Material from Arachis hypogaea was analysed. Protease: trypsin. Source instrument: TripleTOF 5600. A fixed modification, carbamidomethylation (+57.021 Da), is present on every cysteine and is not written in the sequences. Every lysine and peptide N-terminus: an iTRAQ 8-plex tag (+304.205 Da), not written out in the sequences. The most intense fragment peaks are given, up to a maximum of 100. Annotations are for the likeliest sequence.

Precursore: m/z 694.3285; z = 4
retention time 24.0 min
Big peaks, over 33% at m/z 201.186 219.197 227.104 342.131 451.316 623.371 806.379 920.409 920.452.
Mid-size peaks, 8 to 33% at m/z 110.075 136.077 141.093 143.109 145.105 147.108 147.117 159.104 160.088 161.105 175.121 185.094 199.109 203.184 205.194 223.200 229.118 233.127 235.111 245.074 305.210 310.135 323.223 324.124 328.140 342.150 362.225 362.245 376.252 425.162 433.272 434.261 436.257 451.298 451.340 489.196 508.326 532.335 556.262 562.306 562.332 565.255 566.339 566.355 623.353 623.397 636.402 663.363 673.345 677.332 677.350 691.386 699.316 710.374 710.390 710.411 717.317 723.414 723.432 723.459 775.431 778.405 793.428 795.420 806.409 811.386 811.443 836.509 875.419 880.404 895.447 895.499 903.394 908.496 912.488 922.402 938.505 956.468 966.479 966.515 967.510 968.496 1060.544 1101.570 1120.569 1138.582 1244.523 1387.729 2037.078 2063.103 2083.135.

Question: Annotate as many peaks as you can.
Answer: y1 +K = 451.316, y2 +D = 566.339, y3 +G = 623.371, y4 +S = 710.390, y5 +T = 811.443, y6 +T = 912.488, y8 +PE = 1138.582, b1 +G = 362.225, b2 +A = 433.272, b3 +E = 562.306, b4 +D = 677.332, b5 +E = 806.379, b6 +N = 920.409, y5-H2O = 793.428, y6-NH3 = 895.447, y8-H2O = 1120.569, b6-NH3 = 903.394, b9-NH3 = 1244.523, int. PEDF = 489.196, tag ion = 305.210

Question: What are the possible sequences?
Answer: GAEDENPEDFIDPETTSGDK [0.99]

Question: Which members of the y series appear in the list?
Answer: y1, y2, y3, y4, y5, y6 and y8.

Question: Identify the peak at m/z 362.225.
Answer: The identity of the m/z 362.225 peak is b1: the first residue (G), charge 1+.

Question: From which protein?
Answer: Valine--tRNA ligase, mitochondrial (Ahy_A10g047195, A0A445B1V1), residues 63 to 82; the same sequence is also encoded elsewhere (other genes: 1).

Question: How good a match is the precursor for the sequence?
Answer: Error -6.4 ppm vs. calculated m/z 694.3330.